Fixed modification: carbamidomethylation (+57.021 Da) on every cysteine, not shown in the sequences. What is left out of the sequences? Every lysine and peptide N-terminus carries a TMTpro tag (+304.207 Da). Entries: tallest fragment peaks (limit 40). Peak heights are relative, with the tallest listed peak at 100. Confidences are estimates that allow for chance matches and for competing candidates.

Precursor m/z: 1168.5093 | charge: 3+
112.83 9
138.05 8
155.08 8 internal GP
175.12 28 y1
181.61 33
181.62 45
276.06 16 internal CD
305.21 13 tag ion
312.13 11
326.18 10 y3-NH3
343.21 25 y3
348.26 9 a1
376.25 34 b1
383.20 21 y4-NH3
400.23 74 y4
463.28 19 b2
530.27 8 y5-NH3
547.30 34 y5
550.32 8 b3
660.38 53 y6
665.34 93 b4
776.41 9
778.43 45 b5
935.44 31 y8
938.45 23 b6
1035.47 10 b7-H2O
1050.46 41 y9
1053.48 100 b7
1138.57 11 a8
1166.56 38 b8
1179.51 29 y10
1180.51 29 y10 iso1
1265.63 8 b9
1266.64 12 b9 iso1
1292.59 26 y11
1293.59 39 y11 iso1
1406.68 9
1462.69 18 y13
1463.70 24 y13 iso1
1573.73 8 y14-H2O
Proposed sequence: ASSDLCDLVS[Phospho]NQS[Phospho]AEGLLEDCDLFGPAR, very high
Modified residues: phosphorylation on S10 and phosphorylation on S13
Elemental formula: C133[13C]7H226N36[15N]2O58P2S2
Explained intensity: 88%
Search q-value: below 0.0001
From protein: Zinc finger MYM-type protein 3 (ZMYM3, Q14202)
Location: 948-975

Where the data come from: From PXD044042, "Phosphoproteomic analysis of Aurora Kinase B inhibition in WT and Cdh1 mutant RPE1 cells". Material from Homo sapiens was analysed. The sample: strain: RPE1; material: cells; tmt mix: wild type and Cdh1 mutant, barasertib and untreated. Digestion protease: trypsin. Setup: Orbitrap Eclipse, HCD.